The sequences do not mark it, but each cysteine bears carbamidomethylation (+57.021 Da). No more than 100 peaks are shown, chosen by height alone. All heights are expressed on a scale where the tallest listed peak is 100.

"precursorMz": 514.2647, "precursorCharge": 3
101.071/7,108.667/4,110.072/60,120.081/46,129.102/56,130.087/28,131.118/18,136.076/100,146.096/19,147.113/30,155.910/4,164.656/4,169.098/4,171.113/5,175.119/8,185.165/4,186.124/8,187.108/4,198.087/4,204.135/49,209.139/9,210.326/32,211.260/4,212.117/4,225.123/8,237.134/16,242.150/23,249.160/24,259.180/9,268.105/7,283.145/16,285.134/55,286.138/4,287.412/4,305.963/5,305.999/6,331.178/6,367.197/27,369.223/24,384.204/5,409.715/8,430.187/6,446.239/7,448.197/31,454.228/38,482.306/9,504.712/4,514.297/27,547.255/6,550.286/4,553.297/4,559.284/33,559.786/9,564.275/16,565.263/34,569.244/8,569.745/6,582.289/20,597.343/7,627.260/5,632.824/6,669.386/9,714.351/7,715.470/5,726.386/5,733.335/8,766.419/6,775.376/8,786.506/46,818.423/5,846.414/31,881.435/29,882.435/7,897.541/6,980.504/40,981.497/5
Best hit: IYFHVDAIQSYGK
Confidence in the match: near certain, 99%
Other contenders: none
Mods: none | Monoisotopic mass: 1539.7722 Da | Intensity explained: 69% | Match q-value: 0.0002 | Source protein: Cysteine desulfurase (iscS1, Q189U9) | Organism: Clostridioides difficile | Precursor neutral mass: 1539.772 Da | Order taken from the database: none
Ion assignments:
immonium Y 136.076
immonium H 110.072
y1-H2O+ 129.102
FH internal 285.134
y2+ 204.135
immonium F 120.081
y9+ 980.504
y4+ 454.228
y5-NH3+ 565.263
y10++ 559.284
YFH internal 448.197
b7+ 846.414
y1+ 147.113
y8+ 881.435
y1-NH3+ 130.087
y3+ 367.197
a2+ 249.160
IQ internal 242.150
y5+ 582.289
HV internal 237.134
y5-H2O+ 564.275
y10++ isotope 559.786
HV-CO internal 209.139
b6+ 775.376
y2-H2O+ 186.124
y12++ 714.351
y8+ isotope 882.435
immonium Q 101.071
y11++ 632.824
a7+ 818.423
FHV internal 384.204
VDA internal 286.138
y10-H2O++ 550.286
y2-NH3+ 187.108

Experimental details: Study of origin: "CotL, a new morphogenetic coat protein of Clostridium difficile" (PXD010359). Taxonomy: Clostridioides difficile 630. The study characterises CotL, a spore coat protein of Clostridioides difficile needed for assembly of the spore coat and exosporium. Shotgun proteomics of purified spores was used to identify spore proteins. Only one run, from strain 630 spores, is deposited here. Sample conditions: strain: 630; material: spores; extract: total spore proteins, urea 8 M. Protease for the digest: trypsin. Fragmentation was carried out by HCD, with Q Exactive HF as the instrument.